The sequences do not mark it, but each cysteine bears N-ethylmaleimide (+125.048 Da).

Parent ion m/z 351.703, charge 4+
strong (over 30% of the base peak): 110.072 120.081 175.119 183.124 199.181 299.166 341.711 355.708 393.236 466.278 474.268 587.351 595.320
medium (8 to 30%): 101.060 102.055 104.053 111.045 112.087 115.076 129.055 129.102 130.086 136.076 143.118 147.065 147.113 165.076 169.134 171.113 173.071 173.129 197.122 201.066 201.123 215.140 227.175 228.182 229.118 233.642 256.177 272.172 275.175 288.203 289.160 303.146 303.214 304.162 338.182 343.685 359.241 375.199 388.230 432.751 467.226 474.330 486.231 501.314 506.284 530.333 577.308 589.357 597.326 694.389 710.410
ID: RVHFGLVEYRK
Conf.: firm
Calculated mass: 1402.7834 Da; Explained intensity: 54%; Backbone bonds with an ion: 9 of 10
Peak annotations:
y_1: 147.11
y_2: 303.21
y_3: 466.28
y_3++: 233.64
y_4: 595.32
y_5: 694.39
y_7++: 432.75
y_8++: 506.28
b_2: 256.18
b_3: 393.24
b_3++: 197.12
b_5: 597.33
b_5++: 299.17
b_6: 710.41
b_6++: 355.71
y_1-H2O: 129.10
y_1-NH3: 130.09
y_4-H2O: 577.31
y_4-H2O++: 289.16
b_2-NH3++: 120.08
a_2: 228.18
internal GL-CO: 143.12
internal GL: 171.11
internal VE-CO: 201.12
internal VE: 229.12
imm(E): 102.06
imm(H): 110.07
imm(R-NH3): 112.09
imm(Y): 136.08

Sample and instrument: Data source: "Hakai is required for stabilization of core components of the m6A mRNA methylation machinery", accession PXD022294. Sample organism: Drosophila melanogaster. Experimental condition: strain: S2R+; material: cells; genotype: control knockdown (lacZ dsRNA). The sample was digested using trypsin. Fragmentation: HCD; instrument: Q Exactive Plus.